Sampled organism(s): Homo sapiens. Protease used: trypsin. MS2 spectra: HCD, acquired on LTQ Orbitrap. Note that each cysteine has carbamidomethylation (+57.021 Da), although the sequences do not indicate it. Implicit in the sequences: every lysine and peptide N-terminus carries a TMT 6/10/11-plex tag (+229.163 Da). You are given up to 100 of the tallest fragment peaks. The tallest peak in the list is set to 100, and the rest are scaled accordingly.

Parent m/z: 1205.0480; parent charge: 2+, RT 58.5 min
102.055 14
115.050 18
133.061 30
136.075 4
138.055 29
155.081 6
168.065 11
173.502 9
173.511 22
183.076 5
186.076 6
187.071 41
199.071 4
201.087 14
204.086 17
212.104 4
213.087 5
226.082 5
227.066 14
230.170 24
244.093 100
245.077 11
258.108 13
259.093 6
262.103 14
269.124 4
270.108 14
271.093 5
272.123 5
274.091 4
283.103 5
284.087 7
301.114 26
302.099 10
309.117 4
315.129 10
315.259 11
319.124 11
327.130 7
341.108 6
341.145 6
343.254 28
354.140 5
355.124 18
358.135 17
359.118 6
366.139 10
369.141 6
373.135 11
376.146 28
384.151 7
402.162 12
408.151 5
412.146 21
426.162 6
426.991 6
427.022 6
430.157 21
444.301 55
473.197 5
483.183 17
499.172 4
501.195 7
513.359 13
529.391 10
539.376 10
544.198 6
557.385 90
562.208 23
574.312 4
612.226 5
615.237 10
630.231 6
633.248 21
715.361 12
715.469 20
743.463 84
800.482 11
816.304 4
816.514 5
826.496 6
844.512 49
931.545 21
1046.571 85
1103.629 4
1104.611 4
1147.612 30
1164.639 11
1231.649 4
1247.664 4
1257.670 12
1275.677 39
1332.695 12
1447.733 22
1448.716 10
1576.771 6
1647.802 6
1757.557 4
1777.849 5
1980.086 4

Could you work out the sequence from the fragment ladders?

Neutral precursor mass: 2408.081 Da, from m/z 1205.0480 at charge 2+.

The y series is read from the C-terminus and starts from water plus a proton (19.018):
y1 133.061: +114.043 = N
y2 262.103: +129.042 = E
y3 319.124: +57.021 = G
y4 376.146: +57.022 = G
y? 562.208: +186.062 = possibly W, or A + D, or E + G (order not shown)
y? 633.248: +71.040 = A
Difference between MH+ and the last y ion: 1775.84 = an unread stretch

The b ladder begins at 1.007 (a proton) and is read from the N-terminus:
b1 343.254: +342.247 = L/I with the terminal +229.16
b2 444.301: +101.047 = T
b3 557.385: +113.084 = L/I
b4 743.463: +186.078 = W
b5 844.512: +101.049 = T
b6 931.545: +87.033 = S
b7 1046.571: +115.026 = D
b8 1147.612: +101.041 = T
b9 1275.677: +128.065 = Q
b10 1332.695: +57.018 = G
b11 1447.733: +115.038 = D
b12 1576.771: +129.038 = E
b13 1647.802: +71.031 = A

Given the precursor mass, the b ion at 1647.802 and the y ion at 633.248 break bonds that are 129.05 apart: E

These steps get as far as LTLWTSDTQGDEAEA(186.062 Da)GGEN, leaving the gaps open. L stands for leucine or isoleucine, which have the same mass.

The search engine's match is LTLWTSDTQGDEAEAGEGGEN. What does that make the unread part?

The gap of 186.062 is GE, calculated 186.064.
Peptide mass: 2408.082 Da (calculated).

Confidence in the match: 0.99
Matched peaks: 102.06 [Imm-E]; 115.05 [y1-H2O]; 133.06 [y1]; 183.08 [int. EA-H2O]; 187.07 [int. GE]; 201.09 [int. EA]; 230.17 [whole tag]; 244.09 [y2-H2O]; 245.08 [y2-NH3]; 258.11 [int. EAG]; 262.10 [y2]; 272.12 [int. AEA]; 301.11 [y3-H2O]; 302.10 [y3-NH3]; 315.13 [int. AGEG]; 315.26 [a1]; 319.12 [y3]; 343.25 [b1]; 358.14 [y4-H2O]; 359.12 [y4-NH3]; 373.14 [int. GDEA]; 376.15 [y4]; 402.16 [int. DTQG]; 430.16 [int. QGDE]; 444.30 [b2]; 529.39 [a3]; 539.38 [b3-H2O]; 544.20 [y6-H2O]; 557.39 [b3]; 562.21 [y6]; 615.24 [y7-H2O]; 633.25 [y7]; 715.47 [a4]; 743.46 [b4]; 816.30 [y9-NH3]; 816.51 [a5]; 826.50 [b5-H2O]; 844.51 [b5]; 931.55 [b6]; 1046.57 [b7]; 1147.61 [b8]; 1257.67 [b9-H2O]; 1275.68 [b9]; 1332.70 [b10]; 1447.73 [b11]; 1576.77 [b12]; 1647.80 [b13]